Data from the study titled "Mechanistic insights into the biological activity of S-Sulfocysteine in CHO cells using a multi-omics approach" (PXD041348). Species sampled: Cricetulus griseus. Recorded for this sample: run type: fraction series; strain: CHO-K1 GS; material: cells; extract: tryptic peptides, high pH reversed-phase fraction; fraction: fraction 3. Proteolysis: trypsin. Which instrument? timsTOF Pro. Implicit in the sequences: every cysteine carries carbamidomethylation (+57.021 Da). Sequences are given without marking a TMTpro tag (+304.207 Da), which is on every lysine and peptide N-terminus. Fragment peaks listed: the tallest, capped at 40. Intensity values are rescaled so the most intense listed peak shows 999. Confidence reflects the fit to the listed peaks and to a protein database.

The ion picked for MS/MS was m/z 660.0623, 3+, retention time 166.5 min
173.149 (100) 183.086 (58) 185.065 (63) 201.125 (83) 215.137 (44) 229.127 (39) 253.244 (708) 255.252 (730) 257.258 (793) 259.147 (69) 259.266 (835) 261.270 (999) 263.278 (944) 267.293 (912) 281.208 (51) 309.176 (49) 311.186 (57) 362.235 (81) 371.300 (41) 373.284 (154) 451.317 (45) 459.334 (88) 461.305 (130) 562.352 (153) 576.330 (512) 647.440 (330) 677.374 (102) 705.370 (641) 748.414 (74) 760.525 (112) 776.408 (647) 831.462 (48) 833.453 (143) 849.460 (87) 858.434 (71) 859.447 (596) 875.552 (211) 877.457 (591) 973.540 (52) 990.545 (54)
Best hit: GVDEATIIDILT(-h2o)K
Confidence in the match: highly likely
Calculated mass: 1977.1643 Da
Bond coverage: 11 of 12
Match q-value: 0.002
Measured neutral mass: 1977.165 Da
Order not shown by the fragments: L11-T12
Annotated peaks: 776.408 b5; 705.370 b4; 859.447 b6-H2O; 877.457 b6; 576.330 b3; 647.440 y3; 875.552 y5; 461.305 b2; 760.525 y4; 677.374 a4; 849.460 a6; 362.235 b1; 748.414 a5; 990.545 b7; 451.317 y1